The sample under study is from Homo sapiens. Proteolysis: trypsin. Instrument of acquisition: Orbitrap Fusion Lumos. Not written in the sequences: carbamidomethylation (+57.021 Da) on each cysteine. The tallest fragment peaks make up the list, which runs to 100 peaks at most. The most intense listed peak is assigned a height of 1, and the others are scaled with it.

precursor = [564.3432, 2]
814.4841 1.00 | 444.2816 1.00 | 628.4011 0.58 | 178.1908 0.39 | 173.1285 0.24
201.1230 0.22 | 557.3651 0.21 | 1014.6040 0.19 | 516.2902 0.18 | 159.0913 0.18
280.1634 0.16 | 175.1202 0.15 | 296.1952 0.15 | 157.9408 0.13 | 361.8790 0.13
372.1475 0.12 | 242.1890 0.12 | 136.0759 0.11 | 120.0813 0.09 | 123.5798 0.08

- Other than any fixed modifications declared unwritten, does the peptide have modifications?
  No.

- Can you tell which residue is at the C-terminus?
  K, that is, lysine.

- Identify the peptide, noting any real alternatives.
  1. LSIWAIPSLK - confident

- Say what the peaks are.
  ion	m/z
y4	444.2816
y5	557.3651
y6	628.4011
y7	814.4841
y9	1014.6040
b2	201.1230
b3-H2O	296.1952
a2	173.1285
immonium W	159.0913

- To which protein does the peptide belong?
  NBAS subunit of NRZ tethering complex (NBAS, A2RRP1), residues 342 to 351.

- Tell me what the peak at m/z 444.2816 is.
  m/z 444.2816 corresponds to y4, i.e. the last 4 residues (PSLK), charge 1+.

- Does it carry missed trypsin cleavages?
  There are none.